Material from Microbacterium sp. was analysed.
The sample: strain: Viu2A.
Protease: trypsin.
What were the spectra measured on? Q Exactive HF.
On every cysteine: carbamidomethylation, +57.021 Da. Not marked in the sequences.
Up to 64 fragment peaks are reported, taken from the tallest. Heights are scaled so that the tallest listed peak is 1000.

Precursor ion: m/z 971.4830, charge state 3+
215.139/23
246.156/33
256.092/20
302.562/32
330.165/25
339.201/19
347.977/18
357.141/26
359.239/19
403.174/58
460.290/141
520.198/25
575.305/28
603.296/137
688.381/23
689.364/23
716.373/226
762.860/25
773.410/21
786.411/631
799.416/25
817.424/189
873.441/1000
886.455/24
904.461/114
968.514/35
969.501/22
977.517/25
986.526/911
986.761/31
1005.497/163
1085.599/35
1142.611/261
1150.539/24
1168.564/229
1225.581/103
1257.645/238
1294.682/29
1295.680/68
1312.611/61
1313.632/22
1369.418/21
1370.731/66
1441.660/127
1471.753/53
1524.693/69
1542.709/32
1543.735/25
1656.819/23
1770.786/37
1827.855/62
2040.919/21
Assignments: 246.156 = y2, 359.239 = y3, 460.290 = y4, 575.305 = y5, 689.364 = y6, 786.411 = y7, 873.441 = y8, 986.526 = y9, 1085.599 = y10, 1142.611 = y11, 1257.645 = y12, 1370.731 = y13, 1471.753 = y14, 403.174 = b3, 603.296 = b5, 716.373 = b6, 817.424 = b7, 904.461 = b8, 1005.497 = b9, 1168.564 = b10, 1225.581 = b11, 1312.611 = b12, 1441.660 = b13, 1542.709 = b14, 1827.855 = b17, 968.514 = y9-H2O, 969.501 = y9-NH3, 799.416 = b7-H2O, 886.455 = b8-H2O, 1150.539 = b10-H2O, 1524.693 = b14-H2O, 762.860 = b14-H2O++, 688.381 = a6, 215.139 = int. LT, 330.165 = int. TLD
First choice: RMDSILTSTYGSETLDGVLSPNDTLAR
Confidence: firm, 99%
Close rivals: n/a
Modified residues: none | Elemental formula: C122H202N34O46S | Matched intensity: 92% | Bond coverage: 22 of 26 | From protein: Sugar ABC transporter substrate-binding protein (xylF, A0A4Y4BA09) | Neutral mass: 2911.427 Da | Stretches of unproven order: R1-D3, S4-I5, A26-R27